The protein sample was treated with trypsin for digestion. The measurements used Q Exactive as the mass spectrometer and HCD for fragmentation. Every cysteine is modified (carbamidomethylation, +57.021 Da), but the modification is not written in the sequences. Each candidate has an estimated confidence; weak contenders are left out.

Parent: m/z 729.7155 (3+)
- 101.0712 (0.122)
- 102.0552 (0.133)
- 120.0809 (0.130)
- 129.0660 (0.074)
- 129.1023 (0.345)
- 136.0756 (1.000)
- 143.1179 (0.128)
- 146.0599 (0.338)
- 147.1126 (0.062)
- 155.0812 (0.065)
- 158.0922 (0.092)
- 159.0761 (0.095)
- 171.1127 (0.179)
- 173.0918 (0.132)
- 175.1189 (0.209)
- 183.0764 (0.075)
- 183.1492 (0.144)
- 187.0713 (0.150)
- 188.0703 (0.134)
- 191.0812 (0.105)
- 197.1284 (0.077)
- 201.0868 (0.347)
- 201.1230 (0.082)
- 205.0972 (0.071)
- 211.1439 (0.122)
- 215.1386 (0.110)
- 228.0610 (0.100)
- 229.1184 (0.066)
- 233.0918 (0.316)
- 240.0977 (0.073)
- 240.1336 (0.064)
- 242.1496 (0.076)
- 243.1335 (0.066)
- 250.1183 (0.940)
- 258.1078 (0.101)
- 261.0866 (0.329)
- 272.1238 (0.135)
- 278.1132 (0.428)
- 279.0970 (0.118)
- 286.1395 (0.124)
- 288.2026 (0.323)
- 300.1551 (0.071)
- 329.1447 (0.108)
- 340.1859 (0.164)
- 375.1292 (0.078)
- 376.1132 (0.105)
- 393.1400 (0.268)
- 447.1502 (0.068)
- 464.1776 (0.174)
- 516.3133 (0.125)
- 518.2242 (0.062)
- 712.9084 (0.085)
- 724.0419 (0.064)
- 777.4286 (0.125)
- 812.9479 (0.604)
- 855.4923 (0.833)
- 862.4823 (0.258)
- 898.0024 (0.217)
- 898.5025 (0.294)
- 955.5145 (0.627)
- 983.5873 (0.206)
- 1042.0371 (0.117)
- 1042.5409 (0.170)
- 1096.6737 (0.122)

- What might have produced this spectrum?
  NYDAVAEAEQLKPLEVELR
Estimated probability: 0.99

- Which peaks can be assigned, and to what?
  immonium Q at 101.0712 | immonium E at 102.0552 | immonium Y at 136.0756 | internal-AV-CO at 143.1179 | y1-NH3 at 158.0922 | internal-DA-CO at 159.0761 | internal-AV at 171.1127 | internal-AE-CO at 173.0918 | y1 at 175.1189 | internal-AE-H2O at 183.0764 | internal-PL-CO at 183.1492 | internal-DA at 187.0713 | internal-AE at 201.0868 | internal-EV-CO at 201.1230 | internal-PL at 211.1439 | internal-LE-CO at 215.1386 | internal-EV at 229.1184 | internal-EQ-H2O at 240.0977 | internal-QL at 242.1496 | internal-LE at 243.1335 | a2 at 250.1183 | internal-EQ at 258.1078 | b2-NH3 at 261.0866 | internal-AEA at 272.1238 | b2 at 278.1132 | internal-YD at 279.0970 | internal-DAV at 286.1395 | y2 at 288.2026 | internal-VAE at 300.1551 | internal-AEQ at 329.1447 | internal-PLE at 340.1859 | b3-H2O at 375.1292 | b3-NH3 at 376.1132 | b3 at 393.1400 | b4-NH3 at 447.1502 | b4 at 464.1776 | y4 at 516.3133 | y12++ at 712.9084 | p-NH3+++ at 724.0419 | y13++ at 777.4286 | y14++ at 812.9479 | y7 at 855.4923 | y15++ at 862.4823 | y16++ at 898.0024 | y16++ 13C at 898.5025 | y17++ at 955.5145 | y8 at 983.5873 | y9 at 1096.6737

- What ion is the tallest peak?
  The ion observed at m/z 136.0756 is immonium Y. It represents the immonium ion of tyrosine.

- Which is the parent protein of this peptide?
  Bm13890 (bma-tmed-10, A0A0K0IZE7), residues 124 to 142.